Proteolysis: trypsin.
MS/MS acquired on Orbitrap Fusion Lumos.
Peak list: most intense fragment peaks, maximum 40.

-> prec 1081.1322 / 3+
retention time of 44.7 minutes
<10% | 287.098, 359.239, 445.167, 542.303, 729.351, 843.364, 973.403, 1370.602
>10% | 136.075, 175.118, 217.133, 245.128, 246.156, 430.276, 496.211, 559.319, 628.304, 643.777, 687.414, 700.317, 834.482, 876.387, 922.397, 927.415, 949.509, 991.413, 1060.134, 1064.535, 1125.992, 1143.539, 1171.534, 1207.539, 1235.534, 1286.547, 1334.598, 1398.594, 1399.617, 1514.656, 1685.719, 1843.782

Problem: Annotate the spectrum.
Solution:
  136.075 immonium Y
  175.118 y1
  217.133 internal PF-CO
  245.128 internal PF
  246.156 y2
  287.098 internal GND
  359.239 y3
  430.276 y4
  496.211 b8²⁺
  559.319 y5
  628.304 b5
  643.777 y10²⁺
  687.414 y6
  700.317 y11²⁺
  729.351 b6
  834.482 y7
  843.364 y14²⁺
  876.387 b7
  922.397 y16²⁺
  927.415 b8-CH4SO
  949.509 y8
  973.403 b8-H2O
  991.413 b8
  1064.535 y9
  1125.992 y19²⁺
  1171.534 b10-CH4SO
  1207.539 a10
  1235.534 b10
  1286.547 y10
  1334.598 b11-CH4SO
  1370.602 a11
  1398.594 b11
  1514.656 y12
  1685.719 y14
  1843.782 y16

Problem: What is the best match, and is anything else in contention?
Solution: IDRNETM(ox)DPFYGTGNDIC(cys)DDFKEALAR, probable, 90%

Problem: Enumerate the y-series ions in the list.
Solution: y1, y2, y3, y4, y5, y6, y7, y8, y9, y10, y11, y12, y14, y16 and y19.

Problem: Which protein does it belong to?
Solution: Hemin-binding protein (CUC04_01960, A0A2G9IES4), residues 411 to 437 (not unique: other genes encoding it, 3).